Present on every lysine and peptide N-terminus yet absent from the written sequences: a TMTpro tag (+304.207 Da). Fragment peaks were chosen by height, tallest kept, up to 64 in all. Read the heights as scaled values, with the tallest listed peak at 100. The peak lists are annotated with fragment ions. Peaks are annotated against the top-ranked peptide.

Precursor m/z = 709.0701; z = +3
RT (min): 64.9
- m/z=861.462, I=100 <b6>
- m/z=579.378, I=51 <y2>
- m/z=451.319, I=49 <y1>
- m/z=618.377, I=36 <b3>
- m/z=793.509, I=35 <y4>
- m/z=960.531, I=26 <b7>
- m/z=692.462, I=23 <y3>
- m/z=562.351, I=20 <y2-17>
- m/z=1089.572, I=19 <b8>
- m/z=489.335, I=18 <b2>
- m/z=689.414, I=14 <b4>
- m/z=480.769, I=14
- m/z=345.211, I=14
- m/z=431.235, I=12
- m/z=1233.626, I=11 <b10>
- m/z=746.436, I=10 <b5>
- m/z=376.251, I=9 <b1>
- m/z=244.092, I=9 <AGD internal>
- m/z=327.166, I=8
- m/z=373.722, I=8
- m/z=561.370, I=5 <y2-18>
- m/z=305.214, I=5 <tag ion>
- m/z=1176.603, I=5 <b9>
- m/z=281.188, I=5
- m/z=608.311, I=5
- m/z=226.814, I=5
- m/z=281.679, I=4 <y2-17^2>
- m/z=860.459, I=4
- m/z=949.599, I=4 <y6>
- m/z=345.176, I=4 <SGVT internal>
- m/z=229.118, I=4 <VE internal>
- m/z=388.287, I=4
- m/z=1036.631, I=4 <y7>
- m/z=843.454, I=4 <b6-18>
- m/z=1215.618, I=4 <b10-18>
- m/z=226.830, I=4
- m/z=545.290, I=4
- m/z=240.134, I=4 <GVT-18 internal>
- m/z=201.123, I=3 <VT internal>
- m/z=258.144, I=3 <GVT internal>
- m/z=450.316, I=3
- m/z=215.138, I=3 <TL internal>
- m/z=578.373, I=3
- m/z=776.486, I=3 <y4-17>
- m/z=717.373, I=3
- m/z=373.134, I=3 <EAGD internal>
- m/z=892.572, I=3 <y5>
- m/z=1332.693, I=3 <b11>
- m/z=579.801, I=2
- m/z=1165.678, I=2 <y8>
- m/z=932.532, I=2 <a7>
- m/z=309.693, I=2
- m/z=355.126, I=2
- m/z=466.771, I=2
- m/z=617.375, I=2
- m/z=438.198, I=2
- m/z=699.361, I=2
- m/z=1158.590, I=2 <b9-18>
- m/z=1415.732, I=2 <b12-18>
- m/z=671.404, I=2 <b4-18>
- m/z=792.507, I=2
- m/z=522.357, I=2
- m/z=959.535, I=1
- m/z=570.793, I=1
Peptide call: AIEAGDVESGVTLQK
Match confidence: almost certain
Mods: only the fixed ones; Chemical formula: C80[13C]14H159N19[15N]4O31; Calculated mass: 2124.1923 Da; Precursor mass error: -1.8 ppm; Matched intensity: 81%; Bond coverage: 14 of 14; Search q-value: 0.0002; Taxon: Bdellovibrio bacteriovorus

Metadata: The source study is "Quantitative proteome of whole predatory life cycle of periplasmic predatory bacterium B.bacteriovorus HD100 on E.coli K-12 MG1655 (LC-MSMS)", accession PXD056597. Organism of origin: Bdellovibrio bacteriovorus HD100. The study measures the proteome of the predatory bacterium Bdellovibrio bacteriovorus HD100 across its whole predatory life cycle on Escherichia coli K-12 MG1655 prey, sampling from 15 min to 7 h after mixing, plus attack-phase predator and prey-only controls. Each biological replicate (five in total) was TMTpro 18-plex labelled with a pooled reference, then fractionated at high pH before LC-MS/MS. Experimental condition: strain: HD100 and K-12 MG1655; material: cell pellet; genotype: wild type; medium: Ca/HEPES buffer. Cleaved with trypsin. Mass spectrometer: Orbitrap Fusion Lumos.